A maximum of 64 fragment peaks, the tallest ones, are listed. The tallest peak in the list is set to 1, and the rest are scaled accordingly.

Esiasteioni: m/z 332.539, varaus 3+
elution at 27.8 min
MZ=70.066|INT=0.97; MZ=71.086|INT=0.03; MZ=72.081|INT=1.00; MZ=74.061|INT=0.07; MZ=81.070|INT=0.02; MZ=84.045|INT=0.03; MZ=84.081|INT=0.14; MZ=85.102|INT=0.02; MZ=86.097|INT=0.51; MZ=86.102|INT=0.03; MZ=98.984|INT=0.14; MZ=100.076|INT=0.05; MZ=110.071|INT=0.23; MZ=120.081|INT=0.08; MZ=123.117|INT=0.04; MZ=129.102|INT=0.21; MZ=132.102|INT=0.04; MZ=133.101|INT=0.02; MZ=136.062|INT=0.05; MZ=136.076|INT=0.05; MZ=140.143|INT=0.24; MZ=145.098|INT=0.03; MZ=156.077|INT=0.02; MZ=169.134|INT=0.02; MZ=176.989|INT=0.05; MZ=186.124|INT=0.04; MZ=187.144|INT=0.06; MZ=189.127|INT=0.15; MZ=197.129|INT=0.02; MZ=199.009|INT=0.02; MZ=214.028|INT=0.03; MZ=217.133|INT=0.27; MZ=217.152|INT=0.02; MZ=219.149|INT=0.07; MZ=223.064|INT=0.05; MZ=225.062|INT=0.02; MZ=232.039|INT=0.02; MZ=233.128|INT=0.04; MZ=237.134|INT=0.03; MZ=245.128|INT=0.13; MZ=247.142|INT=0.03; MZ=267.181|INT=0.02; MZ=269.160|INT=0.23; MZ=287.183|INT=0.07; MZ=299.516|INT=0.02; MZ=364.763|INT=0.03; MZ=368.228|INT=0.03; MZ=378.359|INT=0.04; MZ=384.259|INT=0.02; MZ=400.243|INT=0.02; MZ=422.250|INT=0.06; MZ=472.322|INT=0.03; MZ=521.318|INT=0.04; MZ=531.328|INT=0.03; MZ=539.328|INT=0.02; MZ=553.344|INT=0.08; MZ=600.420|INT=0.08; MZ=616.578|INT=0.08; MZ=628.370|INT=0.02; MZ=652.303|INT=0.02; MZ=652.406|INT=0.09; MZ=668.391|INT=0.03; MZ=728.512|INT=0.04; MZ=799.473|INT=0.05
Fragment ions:
132.102: y(1) +I
269.160: y(2) +H
368.228: y(3) +V
553.344: y(5) +GK
652.406: y(6) +V
799.473: y(7) +F
400.243: y(7)++
299.516: y(8)+++ +P
197.129: b(2) +VP
628.370: b(6)
169.134: a(2)
186.124: internal-GK
217.133: internal-PF-CO
219.149: internal-FV-CO
237.134: internal-VH
245.128: internal-PF
247.142: internal-FV
384.259: internal-VGKV
422.250: internal-GKVH
70.066: Imm-P
72.081: Imm-V
84.081: Imm-K-NH3
86.097: Imm-L/I
110.071: Imm-H
120.081: Imm-F
Shortlist:
1. VPFVGKVHI (99%)
Molecular formula: C49H78N12O10 | Calculated monoisotopic mass: 994.5964 Da | Backbone bonds with an ion: 7 of 8 | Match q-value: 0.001 | Taxon: Homo sapiens | Precursor neutral mass: 994.595 Da | Order not fixed by the main ion series: G5-K6

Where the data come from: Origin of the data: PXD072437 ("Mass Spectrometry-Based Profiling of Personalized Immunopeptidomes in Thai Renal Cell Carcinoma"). Taxon: Homo sapiens. Sample details: material: kidney tumour tissue; clinical group: renal cell carcinoma; extract: HLA class I immunopeptides (W6/32 immunoprecipitation); fraction: 4. Digestion enzyme: none used. Instrument of acquisition: Q Exactive HF.